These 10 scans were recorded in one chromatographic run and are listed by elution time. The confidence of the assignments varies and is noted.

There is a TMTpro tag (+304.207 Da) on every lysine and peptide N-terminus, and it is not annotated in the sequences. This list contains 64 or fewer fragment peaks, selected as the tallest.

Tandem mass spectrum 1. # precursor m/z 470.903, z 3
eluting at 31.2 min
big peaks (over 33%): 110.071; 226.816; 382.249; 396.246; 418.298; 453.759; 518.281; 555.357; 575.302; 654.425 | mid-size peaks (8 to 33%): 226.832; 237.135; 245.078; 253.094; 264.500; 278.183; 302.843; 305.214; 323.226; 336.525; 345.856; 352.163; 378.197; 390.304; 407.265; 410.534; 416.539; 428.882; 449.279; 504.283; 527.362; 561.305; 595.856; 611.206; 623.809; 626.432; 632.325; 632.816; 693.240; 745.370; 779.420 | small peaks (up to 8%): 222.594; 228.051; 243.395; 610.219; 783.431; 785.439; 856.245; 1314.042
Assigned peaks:
| m/z | ion |
|---|---|
| 110.071 | imm(H) |
| 237.135 | int. HV |
| 245.078 | y2-NH3 |
| 253.094 | y6^3+ |
| 278.183 | b2^2+ |
| 305.214 | whole tag |
| 352.163 | int. VHD |
| 390.304 | a1 |
| 396.246 | b4^2+ |
| 418.298 | b1 |
| 453.759 | b5^2+ |
| 518.281 | b6^2+ |
| 527.362 | a2 |
| 555.357 | b2 |
| 575.302 | b7^2+ |
| 623.809 | b8-NH3^2+ |
| 626.432 | a3 |
| 632.325 | b8^2+ |
| 654.425 | b3 |
Leading candidate: LHVHDENNE - 0.99

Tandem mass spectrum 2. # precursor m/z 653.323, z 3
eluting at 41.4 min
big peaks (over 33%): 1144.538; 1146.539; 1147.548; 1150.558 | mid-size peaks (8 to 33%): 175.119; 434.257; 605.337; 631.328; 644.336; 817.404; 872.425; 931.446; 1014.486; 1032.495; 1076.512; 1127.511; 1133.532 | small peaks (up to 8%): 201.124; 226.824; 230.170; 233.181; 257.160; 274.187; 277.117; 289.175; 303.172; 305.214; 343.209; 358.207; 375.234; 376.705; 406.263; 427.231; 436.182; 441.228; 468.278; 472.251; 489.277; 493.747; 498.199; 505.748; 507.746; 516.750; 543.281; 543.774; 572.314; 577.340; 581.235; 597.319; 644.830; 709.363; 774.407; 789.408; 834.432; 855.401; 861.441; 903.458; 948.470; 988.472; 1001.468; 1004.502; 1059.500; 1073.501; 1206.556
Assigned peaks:
| m/z | ion |
|---|---|
| 175.119 | y1 |
| 303.172 | b2^2+ |
| 305.214 | whole tag |
| 343.209 | y3 |
| 376.705 | b3^2+ |
| 441.228 | b4^2+ |
| 468.278 | b1 |
| 505.748 | b5^2+ |
| 572.314 | y5 |
| 577.340 | a2 |
| 605.337 | b2 |
| 774.407 | y7 |
| 861.441 | y8 |
| 931.446 | y9-NH3 |
| 948.470 | y9 |
| 1059.500 | y10-H2O |
| 1206.556 | y11 |
Leading candidate: YHFEQ[+0.9840]SSTTTQPAR - 0.90

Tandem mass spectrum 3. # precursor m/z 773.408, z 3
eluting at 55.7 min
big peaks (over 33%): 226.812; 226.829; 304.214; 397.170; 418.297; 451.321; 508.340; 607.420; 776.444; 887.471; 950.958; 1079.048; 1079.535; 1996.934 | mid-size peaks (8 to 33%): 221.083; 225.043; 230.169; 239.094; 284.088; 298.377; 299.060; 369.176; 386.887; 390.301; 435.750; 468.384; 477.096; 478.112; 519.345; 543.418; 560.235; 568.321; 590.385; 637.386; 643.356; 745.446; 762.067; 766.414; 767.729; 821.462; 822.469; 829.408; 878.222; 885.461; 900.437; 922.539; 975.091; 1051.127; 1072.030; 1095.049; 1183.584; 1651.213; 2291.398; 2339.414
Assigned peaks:
| m/z | ion |
|---|---|
| 304.214 | y2^2+ |
| 390.301 | a1 |
| 418.297 | b1 |
| 519.345 | b2 |
| 568.321 | y7^2+ |
| 590.385 | b3 |
| 607.420 | y2 |
| 767.729 | precursor-NH3^3+ |
| 776.444 | b5 |
| 829.408 | y11^2+ |
| 900.437 | y13^2+ |
| 950.958 | y14^2+ |
| 1183.584 | b8 |
Leading candidate: LTAADYEDNVAQ[+0.9840]DKR - 0.90; LTAADYEDN[+0.9840]VAQDKR - 0.05

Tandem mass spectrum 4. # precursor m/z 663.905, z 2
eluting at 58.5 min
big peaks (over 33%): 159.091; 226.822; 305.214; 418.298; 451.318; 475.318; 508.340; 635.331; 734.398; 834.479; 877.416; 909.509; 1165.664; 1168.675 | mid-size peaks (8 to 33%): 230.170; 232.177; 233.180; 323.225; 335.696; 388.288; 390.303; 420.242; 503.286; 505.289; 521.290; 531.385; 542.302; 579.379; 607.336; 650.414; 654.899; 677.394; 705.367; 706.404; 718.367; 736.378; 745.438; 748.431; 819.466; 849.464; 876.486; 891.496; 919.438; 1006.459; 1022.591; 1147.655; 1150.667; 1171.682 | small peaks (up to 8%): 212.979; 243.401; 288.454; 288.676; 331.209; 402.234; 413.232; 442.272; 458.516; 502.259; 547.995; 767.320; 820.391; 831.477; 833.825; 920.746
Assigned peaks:
| m/z | ion |
|---|---|
| 159.091 | imm(W) |
| 305.214 | whole tag |
| 390.303 | a1 |
| 418.298 | b1 |
| 451.318 | y1 |
| 475.318 | b2 |
| 508.340 | y2 |
| 579.379 | y3 |
| 650.414 | y4 |
| 654.899 | precursor-H2O^2+ |
| 677.394 | b3 |
| 748.431 | b4 |
| 819.466 | b5 |
| 876.486 | b6 |
| 909.509 | y6 |
Leading candidate: LGW[+15.9949]AAGK - 0.90

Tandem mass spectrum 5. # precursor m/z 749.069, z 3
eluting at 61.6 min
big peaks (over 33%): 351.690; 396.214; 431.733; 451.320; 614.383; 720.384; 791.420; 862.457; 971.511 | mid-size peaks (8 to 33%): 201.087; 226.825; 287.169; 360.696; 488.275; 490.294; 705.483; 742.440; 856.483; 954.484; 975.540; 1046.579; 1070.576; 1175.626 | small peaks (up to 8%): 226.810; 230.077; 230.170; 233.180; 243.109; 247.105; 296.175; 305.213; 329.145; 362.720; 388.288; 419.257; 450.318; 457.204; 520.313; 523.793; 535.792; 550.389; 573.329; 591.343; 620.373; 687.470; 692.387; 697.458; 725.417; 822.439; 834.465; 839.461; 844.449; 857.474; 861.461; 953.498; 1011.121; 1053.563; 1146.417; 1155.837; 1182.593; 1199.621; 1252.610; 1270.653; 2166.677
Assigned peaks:
| m/z | ion |
|---|---|
| 201.087 | int. EA |
| 230.077 | int. N[+0.9840]N |
| 243.109 | int. NQ |
| 305.213 | whole tag |
| 329.145 | int. VN[+0.9840]N |
| 419.257 | b1 |
| 451.320 | y1 |
| 457.204 | int. VN[+0.9840]NQ |
| 490.294 | b2 |
| 535.792 | y6^2+ |
| 573.329 | b3-H2O |
| 591.343 | b3 |
| 614.383 | y2 |
| 692.387 | a4 |
| 720.384 | b4 |
| 725.417 | y3-NH3 |
| 742.440 | y3 |
| 791.420 | b5 |
| 834.465 | a6 |
| 839.461 | y4-NH3 |
| 844.449 | b6-H2O |
| 856.483 | y4 |
| 862.457 | b6 |
| 954.484 | y5-NH3 |
| 971.511 | y5 |
| 975.540 | b7 |
| 1046.579 | b8 |
| 1070.576 | y6 |
| 1175.626 | b9 |
| 1182.593 | y7-NH3 |
| 1199.621 | y7 |
| 1270.653 | y8 |
Leading candidate: NATEAALAEVN[+0.9840]NQYK - 0.80; NATEAALAEVNN[+0.9840]QYK - 0.15

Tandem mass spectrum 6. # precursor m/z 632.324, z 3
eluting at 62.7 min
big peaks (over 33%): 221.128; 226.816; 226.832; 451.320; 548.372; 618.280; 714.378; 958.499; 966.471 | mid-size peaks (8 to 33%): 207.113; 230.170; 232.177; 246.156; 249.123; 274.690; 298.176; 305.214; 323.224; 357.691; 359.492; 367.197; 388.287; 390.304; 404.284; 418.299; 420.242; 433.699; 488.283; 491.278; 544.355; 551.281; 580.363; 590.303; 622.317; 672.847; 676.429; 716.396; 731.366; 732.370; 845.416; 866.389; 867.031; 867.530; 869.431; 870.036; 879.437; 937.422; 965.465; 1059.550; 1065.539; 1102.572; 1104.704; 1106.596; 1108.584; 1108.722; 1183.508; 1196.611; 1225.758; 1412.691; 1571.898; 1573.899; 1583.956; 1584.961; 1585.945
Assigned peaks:
| m/z | ion |
|---|---|
| 274.690 | y2^2+ |
| 305.214 | whole tag |
| 420.242 | b1 |
| 451.320 | y1 |
| 491.278 | b2 |
| 548.372 | y2 |
| 622.317 | b3 |
| 866.389 | b5 |
| 937.422 | b6 |
Leading candidate: DAMEDAMGGYPK with an M+2 precursor - 0.90

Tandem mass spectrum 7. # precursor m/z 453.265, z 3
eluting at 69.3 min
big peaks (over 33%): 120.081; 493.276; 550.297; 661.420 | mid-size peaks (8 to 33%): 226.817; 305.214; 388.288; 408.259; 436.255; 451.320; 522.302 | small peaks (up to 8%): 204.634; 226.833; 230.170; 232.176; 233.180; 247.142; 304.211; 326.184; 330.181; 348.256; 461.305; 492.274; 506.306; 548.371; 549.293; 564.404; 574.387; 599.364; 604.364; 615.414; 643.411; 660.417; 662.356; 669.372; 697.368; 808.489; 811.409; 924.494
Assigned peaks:
| m/z | ion |
|---|---|
| 120.081 | imm(F) |
| 305.214 | whole tag |
| 408.259 | a1 |
| 436.255 | b1 |
| 451.320 | y1 |
| 493.276 | b2 |
| 522.302 | a3 |
| 550.297 | b3 |
| 564.404 | y2 |
| 643.411 | y3-H2O |
| 661.420 | y3 |
| 669.372 | a4 |
| 697.368 | b4 |
| 808.489 | y4 |
Leading candidate: MGGFN[-17.0265]LK - 0.75; none of these - 0.25

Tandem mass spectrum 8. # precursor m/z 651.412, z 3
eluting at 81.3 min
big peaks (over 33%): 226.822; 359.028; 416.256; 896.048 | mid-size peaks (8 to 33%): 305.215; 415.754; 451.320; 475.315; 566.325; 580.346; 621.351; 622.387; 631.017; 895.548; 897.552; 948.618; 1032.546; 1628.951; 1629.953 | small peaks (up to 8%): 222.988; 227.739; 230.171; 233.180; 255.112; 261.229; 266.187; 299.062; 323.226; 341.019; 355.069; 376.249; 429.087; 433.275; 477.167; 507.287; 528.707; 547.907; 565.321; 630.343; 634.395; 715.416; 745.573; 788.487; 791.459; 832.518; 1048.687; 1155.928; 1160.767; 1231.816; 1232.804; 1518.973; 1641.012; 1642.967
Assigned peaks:
| m/z | ion |
|---|---|
| 305.215 | whole tag |
| 433.275 | b1 |
| 621.351 | b3 |
| 791.459 | b5 |
| 832.518 | b10^2+ |
| 948.618 | y5 |
| 1160.767 | y7 |
| 1231.816 | y8 |
| 1518.973 | y11 |
Leading candidate: QSTVALVVEKLR with an M+1 precursor - 0.80; none of these - 0.20

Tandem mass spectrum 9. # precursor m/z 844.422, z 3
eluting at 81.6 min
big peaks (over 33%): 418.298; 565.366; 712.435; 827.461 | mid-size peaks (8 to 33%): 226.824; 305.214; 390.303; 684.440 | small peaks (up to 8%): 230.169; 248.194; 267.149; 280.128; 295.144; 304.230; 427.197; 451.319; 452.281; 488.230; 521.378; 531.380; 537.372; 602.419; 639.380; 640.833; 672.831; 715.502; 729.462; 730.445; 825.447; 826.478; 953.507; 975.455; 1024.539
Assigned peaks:
| m/z | ion |
|---|---|
| 305.214 | whole tag |
| 451.319 | y1 |
| 452.281 | b1 |
| 639.380 | y3 |
| 825.447 | y5 |
| 953.507 | y6 |
| 975.455 | b5 |
| 1024.539 | y7 |
Leading candidate: FNM[+15.9949]FDLANAYAQGEGMK - 0.90

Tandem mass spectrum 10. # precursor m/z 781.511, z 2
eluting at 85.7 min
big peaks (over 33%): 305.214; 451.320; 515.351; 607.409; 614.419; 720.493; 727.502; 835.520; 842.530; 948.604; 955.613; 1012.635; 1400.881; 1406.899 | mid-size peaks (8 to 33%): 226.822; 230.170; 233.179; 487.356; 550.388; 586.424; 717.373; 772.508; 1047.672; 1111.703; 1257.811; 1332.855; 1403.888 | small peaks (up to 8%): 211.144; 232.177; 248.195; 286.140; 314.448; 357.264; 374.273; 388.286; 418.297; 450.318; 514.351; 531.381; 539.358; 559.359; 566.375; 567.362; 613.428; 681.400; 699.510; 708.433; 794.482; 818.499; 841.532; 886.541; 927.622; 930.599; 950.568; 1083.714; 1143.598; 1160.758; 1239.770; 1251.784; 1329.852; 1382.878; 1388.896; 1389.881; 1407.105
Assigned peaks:
| m/z | ion |
|---|---|
| 286.140 | int. DLG |
| 305.214 | whole tag |
| 374.273 | a1 |
| 451.320 | y1 |
| 487.356 | a2 |
| 515.351 | b2 |
| 550.388 | y2 |
| 586.424 | a3 |
| 607.409 | y3 |
| 614.419 | b3 |
| 699.510 | a4 |
| 720.493 | y4 |
| 727.502 | b4 |
| 772.508 | precursor-H2O^2+ |
| 818.499 | y5-NH3 |
| 835.520 | y5 |
| 842.530 | b5 |
| 927.622 | a6 |
| 930.599 | y6-H2O |
| 948.604 | y6 |
| 955.613 | b6 |
| 1012.635 | b7 |
| 1047.672 | y7 |
| 1083.714 | a8 |
| 1111.703 | b8 |
| 1160.758 | y8 |
Leading candidate: PLVLDLGVK - 0.99

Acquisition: For digestion, trypsin was used. The instrument used was Orbitrap Fusion Lumos.